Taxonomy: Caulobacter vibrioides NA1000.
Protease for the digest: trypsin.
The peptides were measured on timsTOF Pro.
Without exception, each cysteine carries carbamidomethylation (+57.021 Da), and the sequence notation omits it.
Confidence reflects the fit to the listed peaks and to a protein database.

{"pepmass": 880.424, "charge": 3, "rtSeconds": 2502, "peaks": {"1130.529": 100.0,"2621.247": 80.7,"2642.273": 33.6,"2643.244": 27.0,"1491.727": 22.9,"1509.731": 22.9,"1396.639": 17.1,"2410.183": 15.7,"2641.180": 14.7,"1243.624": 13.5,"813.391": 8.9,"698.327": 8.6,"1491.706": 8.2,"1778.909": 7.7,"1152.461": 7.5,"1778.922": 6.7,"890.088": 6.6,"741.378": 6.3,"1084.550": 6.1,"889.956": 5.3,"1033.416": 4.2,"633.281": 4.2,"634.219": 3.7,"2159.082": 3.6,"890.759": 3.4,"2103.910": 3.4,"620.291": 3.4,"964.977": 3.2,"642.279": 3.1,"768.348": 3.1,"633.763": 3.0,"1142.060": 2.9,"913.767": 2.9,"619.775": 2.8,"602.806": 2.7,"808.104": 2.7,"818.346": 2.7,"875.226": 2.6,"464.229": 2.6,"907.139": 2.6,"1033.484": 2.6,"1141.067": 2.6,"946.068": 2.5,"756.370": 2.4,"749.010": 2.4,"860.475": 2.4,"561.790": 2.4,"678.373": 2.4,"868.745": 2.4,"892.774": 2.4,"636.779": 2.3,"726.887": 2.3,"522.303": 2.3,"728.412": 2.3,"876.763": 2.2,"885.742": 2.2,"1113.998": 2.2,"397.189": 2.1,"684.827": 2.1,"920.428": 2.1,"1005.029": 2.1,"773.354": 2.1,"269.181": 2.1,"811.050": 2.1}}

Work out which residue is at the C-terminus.
R = arginine.

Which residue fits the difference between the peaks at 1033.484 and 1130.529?
For a gap of 97.045, the match is proline (P), with residue mass 97.053.

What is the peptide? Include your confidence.
* QTEDCQVTAHLLIPGYTFTGMTR (prob. 99%)

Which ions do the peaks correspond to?
- 464.229: y4
- 633.281: b11-H2O++
- 633.763: b11-NH3++
- 634.219: b5
- 642.279: b11++
- 726.887: y13-NH3++
- 813.391: y7
- 889.956: y16++
- 1033.416: b9
- 1033.484: y9
- 1130.529: y10
- 1141.067: y20++
- 1152.461: b10-H2O
- 1243.624: y11
- 1396.639: b12
- 1491.727: b13-H2O
- 1509.731: b13
- 1778.922: y16
- 2410.183: y21

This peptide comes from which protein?
Short chain dehydrogenase (CCNA_03799, A0A0H3CG21), residues 202 to 224.

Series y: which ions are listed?
y4, y7, y9, y10, y11, y16, y20 and y21.